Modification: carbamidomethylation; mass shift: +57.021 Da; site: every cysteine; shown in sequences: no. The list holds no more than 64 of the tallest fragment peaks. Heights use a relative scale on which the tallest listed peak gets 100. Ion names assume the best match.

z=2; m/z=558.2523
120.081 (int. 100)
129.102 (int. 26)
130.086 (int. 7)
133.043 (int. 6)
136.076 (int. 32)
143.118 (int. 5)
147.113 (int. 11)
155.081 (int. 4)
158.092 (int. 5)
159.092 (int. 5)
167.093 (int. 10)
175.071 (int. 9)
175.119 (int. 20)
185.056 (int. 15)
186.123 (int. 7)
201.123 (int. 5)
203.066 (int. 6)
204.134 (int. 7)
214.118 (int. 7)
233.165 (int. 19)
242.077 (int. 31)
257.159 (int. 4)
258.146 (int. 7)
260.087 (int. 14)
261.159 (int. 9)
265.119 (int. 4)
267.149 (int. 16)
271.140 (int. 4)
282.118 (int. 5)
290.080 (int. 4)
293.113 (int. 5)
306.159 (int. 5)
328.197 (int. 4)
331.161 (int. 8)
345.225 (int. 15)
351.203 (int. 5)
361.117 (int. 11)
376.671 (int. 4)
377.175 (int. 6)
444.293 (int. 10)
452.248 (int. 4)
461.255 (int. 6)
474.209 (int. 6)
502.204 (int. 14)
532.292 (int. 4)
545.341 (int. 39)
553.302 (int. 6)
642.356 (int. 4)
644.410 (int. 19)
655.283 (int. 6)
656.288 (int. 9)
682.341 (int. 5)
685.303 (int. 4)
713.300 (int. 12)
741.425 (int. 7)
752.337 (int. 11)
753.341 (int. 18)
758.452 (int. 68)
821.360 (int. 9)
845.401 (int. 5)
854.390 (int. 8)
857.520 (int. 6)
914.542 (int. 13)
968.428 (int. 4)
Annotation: imm(F) 120.081 | y1-H2O 129.102 | y1-NH3 130.086 | imm(C(cam)) 133.043 | y1 147.113 | imm(W) 159.092 | y2-H2O 257.159 | y2-NH3 258.146 | a2 267.149 | internal-CEA 361.117 | y3 461.255 | y4 532.292 | y6 821.360 | y7 968.428
Interpretation: FFCEAWQK
Estimated probability: 99%
Modified residues: only the fixed ones | Molecular formula: C53H70N12O13S | Precursor error: -0.5 ppm | Intensity explained: 28% | Source protein: DUF1841 family protein (Rmet_1007, Q1LPN3) | Protein positions: 12-19 | Measured neutral mass: 1114.490 Da | Order not fixed by the main ion series: C3-E4, W6-Q7
Looks chimeric with: DSGVNVTVGLR/2 at m/z 558.80, with y1 175.119 | b2 203.066 | b3 260.087 | y3 345.225 | y4 444.293 | y5 545.341 | y6 644.410 | y7 758.452 | y8 857.520 | y9 914.542

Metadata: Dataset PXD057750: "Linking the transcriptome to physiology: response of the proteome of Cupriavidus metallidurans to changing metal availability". The analysed material came from Cupriavidus metallidurans CH34. Recorded for this sample: medium: Tris-buffered mineral salt medium with sodium gluconate. Digestion was done with trypsin. MS instrument: Orbitrap Exploris 480 | fragmentation: HCD.